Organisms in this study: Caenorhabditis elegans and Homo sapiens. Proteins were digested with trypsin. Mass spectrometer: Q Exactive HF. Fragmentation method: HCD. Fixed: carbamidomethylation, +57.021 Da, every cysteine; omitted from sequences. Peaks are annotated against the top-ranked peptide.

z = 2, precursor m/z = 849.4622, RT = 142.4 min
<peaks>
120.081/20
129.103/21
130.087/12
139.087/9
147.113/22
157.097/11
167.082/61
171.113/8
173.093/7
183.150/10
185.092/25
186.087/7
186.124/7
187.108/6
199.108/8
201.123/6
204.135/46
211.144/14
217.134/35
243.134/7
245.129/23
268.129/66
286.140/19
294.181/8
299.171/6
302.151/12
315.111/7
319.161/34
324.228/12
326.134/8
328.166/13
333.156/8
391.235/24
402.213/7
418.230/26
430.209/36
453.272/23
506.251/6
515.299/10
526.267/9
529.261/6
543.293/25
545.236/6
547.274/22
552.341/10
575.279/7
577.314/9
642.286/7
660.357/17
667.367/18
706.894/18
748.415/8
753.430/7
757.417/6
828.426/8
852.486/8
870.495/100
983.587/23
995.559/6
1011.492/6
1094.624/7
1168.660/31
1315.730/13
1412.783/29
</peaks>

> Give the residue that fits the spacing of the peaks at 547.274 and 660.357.
With a residue mass of 113.084, leucine or isoleucine (L/I) matches the gap of 113.083.

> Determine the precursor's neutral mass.
1696.910 Da, the result of (m/z minus 1.00728) times 2.

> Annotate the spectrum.
120.08 -> imm. F, 129.10 -> y1-H2O, 130.09 -> y1-NH3, 147.11 -> y1, 157.10 -> a2, 167.08 -> b2-H2O, 171.11 -> int(TP-CO), 183.15 -> int(LP-CO), 185.09 -> b2, 186.09 -> int(GQ), 186.12 -> y2-H2O, 187.11 -> y2-NH3, 199.11 -> int(TP), 204.14 -> y2, 211.14 -> int(LP), 217.13 -> int(PF-CO), 243.13 -> int(LE), 245.13 -> int(PF), 268.13 -> b3-H2O, 286.14 -> b3, 299.17 -> int(GQL), 302.15 -> int(PFG), 319.16 -> y3, 324.23 -> int(LPL), 333.16 -> int(FGQ), 418.23 -> y4, 430.21 -> int(PFGQ), 453.27 -> int(PLLE), 529.26 -> y5-H2O, 543.29 -> int(PFGQL), 547.27 -> y5, 552.34 -> int(PLLEV), 660.36 -> y6, 667.37 -> int(PLLEVD), 706.89 -> y13++, 748.42 -> y14-H2O++, 757.42 -> y14++, 828.43 -> b8, 852.49 -> y8-H2O, 870.50 -> y8, 983.59 -> y9, 1168.66 -> y11, 1315.73 -> y12, 1412.78 -> y13

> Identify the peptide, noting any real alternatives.
PSTPFGQLPLLEVDGK
Match confidence: 99%